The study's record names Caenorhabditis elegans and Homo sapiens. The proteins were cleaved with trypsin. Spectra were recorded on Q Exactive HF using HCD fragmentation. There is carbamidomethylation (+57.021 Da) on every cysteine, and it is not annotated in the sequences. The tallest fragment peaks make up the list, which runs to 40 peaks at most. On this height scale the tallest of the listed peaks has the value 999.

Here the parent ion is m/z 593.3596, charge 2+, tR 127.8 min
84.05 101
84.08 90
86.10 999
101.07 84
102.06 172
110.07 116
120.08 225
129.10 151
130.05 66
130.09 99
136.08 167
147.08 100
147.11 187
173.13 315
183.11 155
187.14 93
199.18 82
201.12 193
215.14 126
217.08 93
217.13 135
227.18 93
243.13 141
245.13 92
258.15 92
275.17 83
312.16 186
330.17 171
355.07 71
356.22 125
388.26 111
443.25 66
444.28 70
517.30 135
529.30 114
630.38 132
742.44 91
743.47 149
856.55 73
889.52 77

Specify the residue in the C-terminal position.
Lysine, K.

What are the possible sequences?
1) LSELLIELQK (99%)

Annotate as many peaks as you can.
86.10 imm L/I, 173.13 a_2, 201.12 b_2, 147.11 y_1, 312.16 b_3-H2O, 102.06 imm E, 330.17 b_3, 183.11 b_2-H2O, 129.10 y_1-H2O, 743.47 y_6, 243.13 internal EL, 517.30 y_4, 630.38 y_5, 215.14 internal EL-CO, 356.22 internal ELL, 388.26 y_3, 84.05 imm E-H2O, 130.09 y_1-NH3, 217.08 internal SE, 227.18 internal LL, 258.15 y_2-NH3, 84.08 imm K-NH3, 101.07 imm Q, 275.17 y_2, 199.18 internal LL-CO, 856.55 y_7, 443.25 b_4